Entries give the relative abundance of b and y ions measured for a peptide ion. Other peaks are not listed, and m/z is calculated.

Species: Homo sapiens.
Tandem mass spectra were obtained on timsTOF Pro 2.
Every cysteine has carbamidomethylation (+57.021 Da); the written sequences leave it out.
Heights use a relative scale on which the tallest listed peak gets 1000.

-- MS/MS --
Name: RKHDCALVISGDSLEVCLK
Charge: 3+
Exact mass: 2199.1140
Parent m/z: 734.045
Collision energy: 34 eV
Ion m/z | Intensity | annotation
384.682 | 466 | b6++
441.224 | 696 | b7++
490.758 | 1000 | b8++
519.296 | 721 | y4
537.289 | 304 | b4
547.300 | 740 | b9++
554.271 | 417 | y10++
590.816 | 412 | b10++
610.813 | 476 | y11++
761.423 | 446 | y6
768.357 | 235 | b6
776.899 | 274 | b14++
848.455 | 480 | y7
881.441 | 353 | b7
970.969 | 471 | b17++
1020.503 | 431 | y9
1107.535 | 123 | y10
1220.619 | 637 | y11
1319.688 | 152 | y12

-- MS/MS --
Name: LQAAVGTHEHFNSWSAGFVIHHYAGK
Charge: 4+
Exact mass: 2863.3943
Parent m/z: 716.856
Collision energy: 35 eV
Ion m/z | Intensity | annotation
313.187 | 854 | b3
384.224 | 331 | b4
438.235 | 611 | y4
483.293 | 344 | b5
575.294 | 452 | y5
600.320 | 637 | y11++
653.320 | 293 | b12++
712.353 | 548 | y6
736.875 | 1000 | y13++
780.391 | 529 | y14++
789.876 | 771 | b14++
825.437 | 490 | y7
924.505 | 439 | y8
979.476 | 363 | y17++
1043.998 | 427 | y18++
1071.573 | 446 | y9
1128.595 | 605 | y10
1191.562 | 229 | y21++
1199.632 | 274 | y11
1286.664 | 427 | y12

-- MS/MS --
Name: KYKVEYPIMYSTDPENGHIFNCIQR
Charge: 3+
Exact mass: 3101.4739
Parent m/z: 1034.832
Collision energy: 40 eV
Ion m/z | Intensity | annotation
629.809 | 1000 | y10++
742.857 | 420 | y12++
752.381 | 696 | b12++
809.895 | 536 | b13++
811.435 | 205 | b6
837.404 | 625 | y6
950.488 | 312 | y7
975.942 | 786 | y16++
1133.546 | 634 | b19++
1146.530 | 107 | y19++
1152.612 | 491 | b9
1315.676 | 723 | b10
1342.118 | 634 | y22++
1618.782 | 223 | b13

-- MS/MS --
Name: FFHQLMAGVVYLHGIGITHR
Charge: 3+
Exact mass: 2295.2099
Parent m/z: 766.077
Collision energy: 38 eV
Ion m/z | Intensity | annotation
432.203 | 476 | b3
560.262 | 557 | b4
583.331 | 564 | y5
647.326 | 395 | b11++
673.346 | 323 | b5
703.868 | 1000 | b12++
753.437 | 460 | y7
812.443 | 702 | y15++
932.445 | 758 | b8
1003.580 | 460 | y9
1130.582 | 436 | b10
1406.729 | 427 | b12
1421.801 | 427 | y13